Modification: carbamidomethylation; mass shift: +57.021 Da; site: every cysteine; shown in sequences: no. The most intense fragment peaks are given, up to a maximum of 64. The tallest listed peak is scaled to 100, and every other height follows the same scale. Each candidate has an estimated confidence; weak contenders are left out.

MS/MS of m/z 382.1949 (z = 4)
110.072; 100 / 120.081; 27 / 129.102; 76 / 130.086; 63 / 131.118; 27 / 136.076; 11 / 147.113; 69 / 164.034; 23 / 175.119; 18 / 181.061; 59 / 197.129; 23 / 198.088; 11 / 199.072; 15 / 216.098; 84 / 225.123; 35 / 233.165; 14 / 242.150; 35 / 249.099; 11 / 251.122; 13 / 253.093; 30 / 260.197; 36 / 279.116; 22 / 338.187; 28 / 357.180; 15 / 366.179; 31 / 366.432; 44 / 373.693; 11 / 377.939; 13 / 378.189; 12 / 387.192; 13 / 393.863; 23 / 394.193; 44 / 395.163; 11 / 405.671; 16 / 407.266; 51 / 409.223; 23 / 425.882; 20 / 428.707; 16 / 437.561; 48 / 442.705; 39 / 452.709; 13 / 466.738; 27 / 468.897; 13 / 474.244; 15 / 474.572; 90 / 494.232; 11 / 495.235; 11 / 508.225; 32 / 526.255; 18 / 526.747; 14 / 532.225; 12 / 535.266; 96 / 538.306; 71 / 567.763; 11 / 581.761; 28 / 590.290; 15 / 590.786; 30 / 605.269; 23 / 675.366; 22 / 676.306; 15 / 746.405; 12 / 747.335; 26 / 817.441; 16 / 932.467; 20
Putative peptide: SQLQHDAAHMFIK 99%
PTMs: none
Elemental formula: C67H104N20O19S
Matched intensity: 57%
Backbone bonds with an ion: 10 of 12
From protein: Disintegrin and metalloproteinase domain-containing protein 21 (ADAM21, Q9UKJ8)
Position in protein: 288-300
Species: Homo sapiens
Fragment assignments: 110.072 -> immonium H | 120.081 -> immonium F | 129.102 -> y1-18 | 130.086 -> y1-17 | 147.113 -> y1 | 198.088 -> b2-18 | 199.072 -> b2-17 | 216.098 -> b2 | 242.150 -> int. QL | 251.122 -> int. MF-28 | 253.093 -> int. HD | 260.197 -> y2 | 279.116 -> int. MF | 338.187 -> y5^2 | 357.180 -> y9^3 | 377.939 -> prec-17^4 | 378.189 -> prec-17^4 isotope | 407.266 -> y3 | 409.223 -> y7^2 | 437.561 -> y11^3 | 466.738 -> y8^2 | 535.266 -> y9^2 | 538.306 -> y4 | 590.290 -> y10-18^2 | 590.786 -> y10-17^2 | 675.366 -> y5 | 746.405 -> y6 | 817.441 -> y7 | 932.467 -> y8

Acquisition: Material from Homo sapiens was analysed. The spectra were recorded with HCD fragmentation.